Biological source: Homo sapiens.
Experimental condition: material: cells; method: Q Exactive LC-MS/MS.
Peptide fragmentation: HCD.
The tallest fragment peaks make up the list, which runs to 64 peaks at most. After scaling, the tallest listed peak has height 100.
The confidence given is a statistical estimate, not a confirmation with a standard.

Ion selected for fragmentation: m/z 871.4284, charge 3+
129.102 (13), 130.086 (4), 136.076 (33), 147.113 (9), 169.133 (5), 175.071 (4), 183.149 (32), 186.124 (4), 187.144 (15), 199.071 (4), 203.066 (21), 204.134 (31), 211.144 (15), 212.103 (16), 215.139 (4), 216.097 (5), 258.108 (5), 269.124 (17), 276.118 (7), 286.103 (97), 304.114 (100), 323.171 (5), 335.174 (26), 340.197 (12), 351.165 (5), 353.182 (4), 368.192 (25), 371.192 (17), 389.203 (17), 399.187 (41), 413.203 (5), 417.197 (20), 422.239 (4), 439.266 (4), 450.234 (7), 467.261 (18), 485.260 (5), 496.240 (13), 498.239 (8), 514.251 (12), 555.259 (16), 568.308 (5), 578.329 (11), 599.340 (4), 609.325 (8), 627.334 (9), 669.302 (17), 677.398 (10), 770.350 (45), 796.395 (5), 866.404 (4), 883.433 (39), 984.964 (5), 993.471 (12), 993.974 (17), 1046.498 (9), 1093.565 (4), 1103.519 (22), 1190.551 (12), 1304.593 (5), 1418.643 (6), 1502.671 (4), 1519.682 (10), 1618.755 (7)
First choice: SDTIPIPNGVVTNNSGYITNGYMGK
ID confidence: near certain
Molecular formula: C113H178N30O39S
Mass error: +1.7 ppm
Intensity explained: 90%
Stretches of unproven order: S1-D2, P7-V10
Interpreted peaks: 129.10 (y1-H2O), 130.09 (y1-NH3), 136.08 (Y immonium), 147.11 (y1), 175.07 (a2), 183.15 (int(IP-CO)), 186.12 (y2-H2O), 187.14 (int(TI-CO)), 203.07 (b2), 204.13 (y2), 211.14 (int(IP)), 212.10 (int(PN)), 215.14 (int(TI)), 216.10 (int(TN)), 269.12 (int(PNG)), 276.12 (a3), 286.10 (b3-H2O), 304.11 (b3), 335.17 (y3), 368.19 (int(PNGV)), 389.20 (a4), 399.19 (b4-H2O), 417.20 (b4), 422.24 (int(PIPN)), 467.26 (int(PNGVV)), 496.24 (b5-H2O), 498.24 (y4), 514.25 (b5), 555.26 (y5), 568.31 (int(PNGVVT)), 578.33 (int(PIPNGV)), 599.34 (a6), 609.33 (b6-H2O), 627.33 (b6), 669.30 (y6), 770.35 (y7), 866.40 (y8-NH3), 883.43 (y8), 984.96 (y19-NH3(2+)), 993.47 (y19(2+)), 993.97 (y19(2+) M+1), 1046.50 (y9), 1103.52 (y10), 1190.55 (y11), 1304.59 (y12), 1418.64 (y13), 1519.68 (y14), 1618.76 (y15)